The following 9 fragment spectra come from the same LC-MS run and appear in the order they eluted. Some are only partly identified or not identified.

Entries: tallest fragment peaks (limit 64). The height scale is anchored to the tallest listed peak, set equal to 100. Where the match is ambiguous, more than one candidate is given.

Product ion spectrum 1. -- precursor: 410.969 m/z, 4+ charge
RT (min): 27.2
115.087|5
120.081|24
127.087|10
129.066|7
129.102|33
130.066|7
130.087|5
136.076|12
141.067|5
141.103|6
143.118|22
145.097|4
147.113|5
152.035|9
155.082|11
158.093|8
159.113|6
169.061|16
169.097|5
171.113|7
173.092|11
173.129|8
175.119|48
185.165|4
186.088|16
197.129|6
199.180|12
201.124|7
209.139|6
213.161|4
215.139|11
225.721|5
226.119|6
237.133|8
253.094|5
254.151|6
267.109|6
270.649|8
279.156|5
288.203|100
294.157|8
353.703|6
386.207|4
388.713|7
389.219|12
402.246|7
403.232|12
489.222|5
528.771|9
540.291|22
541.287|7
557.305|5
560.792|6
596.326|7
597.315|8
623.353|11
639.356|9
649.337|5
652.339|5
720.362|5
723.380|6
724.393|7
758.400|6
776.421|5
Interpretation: LEATAVHELHHN[+0.9840]LR
Match confidence: 0.85
Alternatives: other (confidence 0.15)
What each peak is: y1 = 175.119 | y2 = 288.203 | y3 = 403.232 | y4 = 540.291 | y4++ = 270.649 | y8++ = 528.771 | y1-NH3 = 158.093 | y3-NH3 = 386.207 | a2 = 215.139

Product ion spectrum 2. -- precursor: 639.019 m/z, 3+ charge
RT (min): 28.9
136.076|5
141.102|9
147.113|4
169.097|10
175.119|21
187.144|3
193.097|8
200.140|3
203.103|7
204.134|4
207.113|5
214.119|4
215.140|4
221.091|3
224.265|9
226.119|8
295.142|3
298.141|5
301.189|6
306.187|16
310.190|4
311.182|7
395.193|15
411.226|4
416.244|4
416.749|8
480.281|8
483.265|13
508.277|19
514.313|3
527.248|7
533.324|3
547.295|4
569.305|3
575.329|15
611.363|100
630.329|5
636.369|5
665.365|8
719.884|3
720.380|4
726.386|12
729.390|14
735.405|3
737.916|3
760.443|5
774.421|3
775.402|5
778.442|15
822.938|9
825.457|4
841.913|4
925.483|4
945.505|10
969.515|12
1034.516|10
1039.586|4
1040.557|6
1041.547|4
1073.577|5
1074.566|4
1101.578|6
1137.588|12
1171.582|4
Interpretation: AAKPPAELPAGSVDPGRPGK
Match confidence: 0.99
What each peak is: y1 = 147.113 | y2 = 204.134 | y3 = 301.189 | y5 = 514.313 | y6 = 611.363 | y6++ = 306.187 | y7 = 726.386 | y8 = 825.457 | y10 = 969.515 | y11 = 1040.557 | y12 = 1137.588 | y12++ = 569.305 | y16++ = 774.421 | y17++ = 822.938 | b7 = 665.365 | b8 = 778.442 | b8-H2O = 760.443 | b12-NH3 = 1073.577 | int(PA-CO) = 141.102 | int(PA) = 169.097 | int(AK) = 200.140 | int(PAG) = 226.119 | int(PAE) = 298.141 | int(PGR) = 311.182 | int(PPAE) = 395.193 | int(PAEL) = 411.226 | int(PPAEL) = 508.277 | int(PAGSVD) = 527.248

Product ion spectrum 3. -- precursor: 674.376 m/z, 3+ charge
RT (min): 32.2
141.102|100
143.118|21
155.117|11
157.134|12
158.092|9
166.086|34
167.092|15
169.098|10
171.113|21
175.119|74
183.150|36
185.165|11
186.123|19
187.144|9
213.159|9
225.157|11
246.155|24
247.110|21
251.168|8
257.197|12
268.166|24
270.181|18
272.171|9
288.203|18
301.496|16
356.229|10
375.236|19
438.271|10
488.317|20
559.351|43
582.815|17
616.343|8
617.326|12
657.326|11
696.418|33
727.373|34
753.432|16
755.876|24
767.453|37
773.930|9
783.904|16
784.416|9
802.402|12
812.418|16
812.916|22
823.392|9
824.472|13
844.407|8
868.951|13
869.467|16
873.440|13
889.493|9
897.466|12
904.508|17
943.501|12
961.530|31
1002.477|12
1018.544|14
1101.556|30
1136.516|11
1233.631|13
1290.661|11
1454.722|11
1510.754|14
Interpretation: [+57.0215]-KVAVIGYGSQGHAHALSLR
Match confidence: 0.70
Alternatives: other (confidence 0.30)
What each peak is: y1 = 175.119 | y2 = 288.203 | y3 = 375.236 | y4 = 488.317 | y5 = 559.351 | y6 = 696.418 | y7 = 767.453 | y8 = 904.508 | y9 = 961.530 | y12 = 1233.631 | y12++ = 617.326 | y14++ = 727.373 | y15++ = 783.904 | y17++ = 868.951 | b1 = 186.123 | b3 = 356.229 | y1-NH3 = 158.092 | b2-NH3 = 268.166 | b4-NH3 = 438.271 | a2 = 257.197 | int(VAV) = 270.181

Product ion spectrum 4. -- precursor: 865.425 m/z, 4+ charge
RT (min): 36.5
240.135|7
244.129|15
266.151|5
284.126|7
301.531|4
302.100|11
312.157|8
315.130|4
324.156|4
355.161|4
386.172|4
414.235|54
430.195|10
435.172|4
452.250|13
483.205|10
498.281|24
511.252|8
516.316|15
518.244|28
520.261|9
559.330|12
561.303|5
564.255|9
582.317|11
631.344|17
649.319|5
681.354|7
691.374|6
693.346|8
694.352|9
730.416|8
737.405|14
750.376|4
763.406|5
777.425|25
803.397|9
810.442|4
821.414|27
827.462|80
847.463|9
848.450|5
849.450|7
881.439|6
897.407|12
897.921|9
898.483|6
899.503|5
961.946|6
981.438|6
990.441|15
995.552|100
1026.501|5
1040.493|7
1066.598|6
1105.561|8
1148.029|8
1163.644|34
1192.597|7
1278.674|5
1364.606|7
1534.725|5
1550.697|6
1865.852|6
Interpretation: DADKPPEKPVDNDISGDEGVTDPAPAPVDAQAVK with an M+1 precursor
Match confidence: 0.99
What each peak is: y5 = 516.316 | y6 = 631.344 | y7 = 730.416 | y8 = 827.462 | y8++ = 414.235 | y9 = 898.483 | y10 = 995.552 | y10++ = 498.281 | y11 = 1066.598 | y12 = 1163.644 | y12++ = 582.317 | y13 = 1278.674 | b3 = 302.100 | b4 = 430.195 | b8 = 881.439 | b11 = 1192.597 | b14 = 1534.725 | b17++ = 897.407 | b18++ = 961.946 | b19++ = 990.441 | b22++ = 1148.029 | b27++ = 1364.606 | b29+++ = 981.438 | y8-NH3 = 810.442 | y14-H2O++ = 681.354 | int(APA) = 240.135 | int(DK) = 244.129 | int(PAP) = 266.151 | int(DPA) = 284.126 | int(PVD) = 312.157 | int(DAQ) = 315.130 | int(PPE) = 324.156 | int(KPPE) = 452.250 | int(PVDAQ) = 511.252

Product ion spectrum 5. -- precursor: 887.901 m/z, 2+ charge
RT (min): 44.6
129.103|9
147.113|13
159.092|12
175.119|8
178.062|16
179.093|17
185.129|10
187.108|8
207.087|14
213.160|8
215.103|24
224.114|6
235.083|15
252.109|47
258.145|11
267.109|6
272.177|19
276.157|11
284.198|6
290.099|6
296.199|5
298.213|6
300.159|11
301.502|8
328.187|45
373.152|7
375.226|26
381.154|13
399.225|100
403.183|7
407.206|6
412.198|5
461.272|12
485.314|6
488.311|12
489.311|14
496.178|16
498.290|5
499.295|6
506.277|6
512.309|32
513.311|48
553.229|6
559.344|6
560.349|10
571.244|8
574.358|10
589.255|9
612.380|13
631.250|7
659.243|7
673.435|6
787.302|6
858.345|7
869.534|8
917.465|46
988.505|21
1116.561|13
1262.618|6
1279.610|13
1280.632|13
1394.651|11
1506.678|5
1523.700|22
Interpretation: GH[+57.0215]EDYQAPWQVMTR
Match confidence: 0.45
Alternatives: [+57.0215]-GHEDYQAPWQVMTR (confidence 0.25); other (confidence 0.30)
What each peak is (first sequence): y1 = 175.119 | y3 = 407.206 | y4 = 506.277 | y7 = 917.465 | y8 = 988.505 | y9 = 1116.561 | y10 = 1279.610 | y11 = 1394.651 | y12 = 1523.700 | b2 = 252.109 | b3 = 381.154 | b4 = 496.178 | b5 = 659.243 | b6 = 787.302 | b7 = 858.345 | b9++ = 571.244 | y10-NH3 = 1262.618 | y12-NH3 = 1506.678 | a2 = 224.114 | a5 = 631.250 | int(PWQ) = 412.198 | W immonium = 159.092

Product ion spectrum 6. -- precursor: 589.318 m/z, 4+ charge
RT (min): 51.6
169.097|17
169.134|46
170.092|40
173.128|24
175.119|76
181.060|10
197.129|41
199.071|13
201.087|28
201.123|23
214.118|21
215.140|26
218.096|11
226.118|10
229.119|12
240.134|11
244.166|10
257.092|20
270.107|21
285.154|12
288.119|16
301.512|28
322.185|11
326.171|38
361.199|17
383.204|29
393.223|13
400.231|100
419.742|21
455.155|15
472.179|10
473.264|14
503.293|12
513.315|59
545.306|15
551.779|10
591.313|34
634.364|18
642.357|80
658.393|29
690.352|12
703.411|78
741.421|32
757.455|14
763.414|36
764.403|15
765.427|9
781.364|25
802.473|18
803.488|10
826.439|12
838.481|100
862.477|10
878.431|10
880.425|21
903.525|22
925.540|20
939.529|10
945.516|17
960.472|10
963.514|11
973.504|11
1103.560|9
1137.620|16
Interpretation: AAAAQKN[+0.9840]GLFEAEITPVEIPQR
Match confidence: 0.65
Alternatives: AAAAQKN[+0.9840]GIFEAEITPVEIPQR (confidence 0.25)
What each peak is (first sequence): y1 = 175.119 | y3 = 400.231 | y4 = 513.315 | y5 = 642.357 | y6 = 741.421 | y7 = 838.481 | y7++ = 419.742 | y8 = 939.529 | b3 = 214.118 | b4 = 285.154 | b9 = 826.439 | b10 = 973.504 | b11++ = 551.779 | y3-NH3 = 383.204 | a10 = 945.516 | int(PVE) = 326.171

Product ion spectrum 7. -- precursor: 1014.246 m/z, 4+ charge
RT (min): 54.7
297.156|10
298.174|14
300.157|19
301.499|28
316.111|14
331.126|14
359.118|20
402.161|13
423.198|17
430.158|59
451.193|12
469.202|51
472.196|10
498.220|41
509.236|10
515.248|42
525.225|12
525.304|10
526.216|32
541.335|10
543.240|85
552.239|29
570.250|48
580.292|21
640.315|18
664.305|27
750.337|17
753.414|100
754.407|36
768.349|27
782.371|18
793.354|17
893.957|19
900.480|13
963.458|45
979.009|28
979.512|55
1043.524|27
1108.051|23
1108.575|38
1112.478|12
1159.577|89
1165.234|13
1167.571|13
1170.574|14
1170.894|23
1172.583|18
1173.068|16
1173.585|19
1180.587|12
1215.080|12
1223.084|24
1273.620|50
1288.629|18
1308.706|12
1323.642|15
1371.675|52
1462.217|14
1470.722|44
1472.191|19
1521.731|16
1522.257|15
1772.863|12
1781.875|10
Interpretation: ADENIPAAGGDTPTPVTTEEEGLTQRIEPVGLETEMQR with an M+2 precursor
Match confidence: 0.90
What each peak is: y5 = 664.305 | y6 = 793.354 | y8 = 963.458 | y10 = 1159.577 | y10++ = 580.292 | y11 = 1288.629 | y15++ = 893.957 | y17++ = 979.009 | y18++ = 1043.524 | y19++ = 1108.051 | y20++ = 1172.583 | y21++ = 1223.084 | y22++ = 1273.620 | y24++ = 1371.675 | y26++ = 1470.722 | y33+++ = 1170.574 | b3 = 316.111 | b4 = 430.158 | b5 = 543.240 | b8 = 782.371 | b12 = 1112.478 | y26-NH3++ = 1462.217 | b5-H2O = 525.225 | b5-NH3 = 526.216 | a4 = 402.161 | a5 = 515.248 | int(PAAG) = 297.156 | int(TPV) = 298.174 | int(TPT) = 300.157 | int(GGDT) = 331.126 | int(DEN) = 359.118 | int(PAAGGD) = 469.202 | y17++ iso1 = 979.512

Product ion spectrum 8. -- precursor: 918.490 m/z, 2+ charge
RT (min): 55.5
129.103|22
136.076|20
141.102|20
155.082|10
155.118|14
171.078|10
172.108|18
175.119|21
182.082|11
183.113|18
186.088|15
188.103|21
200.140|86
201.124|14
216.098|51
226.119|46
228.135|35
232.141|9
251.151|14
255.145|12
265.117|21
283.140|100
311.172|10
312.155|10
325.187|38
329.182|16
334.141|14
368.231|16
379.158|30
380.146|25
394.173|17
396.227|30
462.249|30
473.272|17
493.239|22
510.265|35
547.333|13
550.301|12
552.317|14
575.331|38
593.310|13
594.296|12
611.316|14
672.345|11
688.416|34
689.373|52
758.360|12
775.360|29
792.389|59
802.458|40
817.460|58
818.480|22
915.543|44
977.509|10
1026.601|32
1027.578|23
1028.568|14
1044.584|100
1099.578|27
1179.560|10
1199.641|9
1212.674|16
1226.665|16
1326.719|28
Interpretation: NLPQVHILEPGQLNTY
Match confidence: 0.99
What each peak is: y1 = 182.082 | y7 = 792.389 | b2 = 228.135 | b3 = 325.187 | b5 = 552.317 | b6 = 689.373 | b7 = 802.458 | b8 = 915.543 | b9 = 1044.584 | b12 = 1326.719 | y2-H2O = 265.117 | y3-H2O = 379.158 | y3-NH3 = 380.146 | y7-NH3 = 775.360 | b6-NH3 = 672.345 | a2 = 200.140 | int(PG) = 155.082 | int(GQ) = 186.088 | int(NT-CO) = 188.103 | int(NT) = 216.098 | int(PQ) = 226.119 | int(HI) = 251.151 | int(PGQ) = 283.140 | int(LNT-H2O) = 311.172 | int(LNT) = 329.182 | int(PGQL) = 396.227 | int(PQVH) = 462.249 | int(PGQLN) = 510.265 | int(PQVHI) = 575.331 | int(PGQLNT) = 611.316 | int(PQVHIL) = 688.416 | Y immonium = 136.076

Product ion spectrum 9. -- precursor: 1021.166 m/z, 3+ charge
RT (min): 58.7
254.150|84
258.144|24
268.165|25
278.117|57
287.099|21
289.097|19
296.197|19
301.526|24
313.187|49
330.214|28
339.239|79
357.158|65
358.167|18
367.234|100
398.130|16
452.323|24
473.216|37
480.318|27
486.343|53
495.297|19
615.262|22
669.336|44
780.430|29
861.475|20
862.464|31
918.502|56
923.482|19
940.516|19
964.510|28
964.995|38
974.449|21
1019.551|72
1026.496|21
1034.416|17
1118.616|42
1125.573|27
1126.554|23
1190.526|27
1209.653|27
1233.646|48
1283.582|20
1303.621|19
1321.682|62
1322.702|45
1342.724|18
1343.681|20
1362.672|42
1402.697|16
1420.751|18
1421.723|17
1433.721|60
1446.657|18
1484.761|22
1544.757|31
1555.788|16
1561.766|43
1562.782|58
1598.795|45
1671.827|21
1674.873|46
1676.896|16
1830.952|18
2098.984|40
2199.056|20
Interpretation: IAQC[+57.0215]PVPEGTTEYP[+15.9949]VVIRPIMEGGGDVC[+57.0215] with an M+1 precursor
Match confidence: 0.35
Alternatives: IAQC[+57.0215]PVPEGTTEYPVVIRPIM[+15.9949]EGGGDVC[+57.0215] with an M+1 precursor (confidence 0.35); IAQC[+57.0215]PVP[+15.9949]EGTTEYPVVIRPIMEGGGDVC[+57.0215] with an M+1 precursor (confidence 0.15)
What each peak is (first sequence): y2 = 278.117 | y10 = 1034.416 | y11 = 1190.526 | y12 = 1303.621 | y13 = 1402.697 | b3 = 313.187 | b4 = 473.216 | b6 = 669.336 | b12 = 1283.582 | b13 = 1446.657

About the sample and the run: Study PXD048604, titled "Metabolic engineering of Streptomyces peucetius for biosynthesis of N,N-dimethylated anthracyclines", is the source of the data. This sample is of Streptomyces peucetius subsp. caesius origin. The digest was prepared with trypsin. Precursors were fragmented using HCD; instrument: Q Exactive HF.